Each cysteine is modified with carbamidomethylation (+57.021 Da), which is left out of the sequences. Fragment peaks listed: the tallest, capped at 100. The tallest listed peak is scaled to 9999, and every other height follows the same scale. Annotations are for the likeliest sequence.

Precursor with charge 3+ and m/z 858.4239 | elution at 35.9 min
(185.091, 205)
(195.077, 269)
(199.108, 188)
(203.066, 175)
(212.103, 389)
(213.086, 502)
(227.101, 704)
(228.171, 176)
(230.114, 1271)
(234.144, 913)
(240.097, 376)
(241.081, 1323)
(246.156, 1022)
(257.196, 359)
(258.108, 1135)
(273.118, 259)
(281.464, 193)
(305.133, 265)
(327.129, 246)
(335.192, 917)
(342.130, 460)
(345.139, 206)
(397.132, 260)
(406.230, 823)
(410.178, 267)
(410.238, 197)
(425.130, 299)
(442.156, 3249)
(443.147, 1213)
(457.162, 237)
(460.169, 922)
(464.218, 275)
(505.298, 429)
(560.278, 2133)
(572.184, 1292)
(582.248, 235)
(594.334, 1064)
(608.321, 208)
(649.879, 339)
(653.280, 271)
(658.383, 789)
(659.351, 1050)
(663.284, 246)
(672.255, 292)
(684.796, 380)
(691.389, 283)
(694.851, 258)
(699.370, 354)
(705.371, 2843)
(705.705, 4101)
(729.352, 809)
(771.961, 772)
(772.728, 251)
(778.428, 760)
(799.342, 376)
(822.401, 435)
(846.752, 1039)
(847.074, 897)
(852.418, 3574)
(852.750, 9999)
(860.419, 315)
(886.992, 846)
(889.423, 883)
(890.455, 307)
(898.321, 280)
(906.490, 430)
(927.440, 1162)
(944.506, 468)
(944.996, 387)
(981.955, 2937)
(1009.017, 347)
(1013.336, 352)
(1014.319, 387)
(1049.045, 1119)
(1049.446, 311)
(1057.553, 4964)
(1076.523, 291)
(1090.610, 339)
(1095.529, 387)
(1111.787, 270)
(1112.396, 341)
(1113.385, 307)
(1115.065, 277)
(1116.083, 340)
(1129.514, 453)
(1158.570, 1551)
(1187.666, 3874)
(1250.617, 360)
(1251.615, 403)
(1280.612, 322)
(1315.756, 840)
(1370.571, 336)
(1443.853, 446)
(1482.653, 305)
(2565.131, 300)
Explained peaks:
234.144	y2 +SK
335.192	y3 +T
406.230	y4 +A
505.298	y5 +V
778.428	y8 +SSV
906.490	y9 +Q
1090.610	y11 +AL
1187.666	y12 +P
594.334	y12^2
1315.756	y13 +K
658.383	y13^2
1443.853	y14 +K
771.961	y15^2 +V
886.992	y17^2 +DD
944.506	y18^2 +D
1009.017	y19^2 +E
1057.553	y20^2 +P
1115.065	y21^2 +D
1158.570	y22^2 +S
772.728	y22^3
258.108	b2 +QE
345.139	b3 +S
460.169	b4 +D
1049.045	y20-NH3^2
240.097	b2-H2O
241.081	b2-NH3
327.129	b3-H2O
442.156	b4-H2O
1013.336	b9-H2O
1014.319	b9-NH3
1112.396	b10-H2O
1113.385	b10-NH3
684.796	b12-H2O^2
889.423	b16-H2O^2
230.114	a2
852.418	precursor-H2O^3
852.750	precursor-NH3^3
185.091	DP-CO internal
199.108	PE-CO internal
203.066	SD internal
213.086	DP internal
227.101	PE internal
228.171	VK internal
257.196	KK internal
342.130	DPE internal
410.238	PALQ internal
572.184	PEDDD internal
Peptide: QESDPEDDDVKKPALQSSVVATSK - 0.99
Mods: none
Molecular formula: C107H177N29O44
Mass error: -0.2 ppm
Share of listed intensity explained: 63%
From protein: Pinin (PNN, Q9H307)
Residues: 98-121
Taxon: Homo sapiens
Neutral mass: 2572.250 Da
Order not fixed by the main ion series: Q1-E2, A14-L15, S17-V19, S23-K24

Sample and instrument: organism=Homo sapiens. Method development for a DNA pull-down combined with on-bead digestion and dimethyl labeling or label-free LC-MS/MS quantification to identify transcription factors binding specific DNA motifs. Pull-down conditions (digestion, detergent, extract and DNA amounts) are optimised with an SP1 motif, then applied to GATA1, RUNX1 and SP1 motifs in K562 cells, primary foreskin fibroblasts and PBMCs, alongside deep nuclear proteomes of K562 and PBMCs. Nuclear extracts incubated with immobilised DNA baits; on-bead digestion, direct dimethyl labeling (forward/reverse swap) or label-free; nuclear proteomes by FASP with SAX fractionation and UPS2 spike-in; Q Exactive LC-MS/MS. The sample: method: label-free. Cleavage enzyme: trypsin. The spectra were recorded with HCD fragmentation.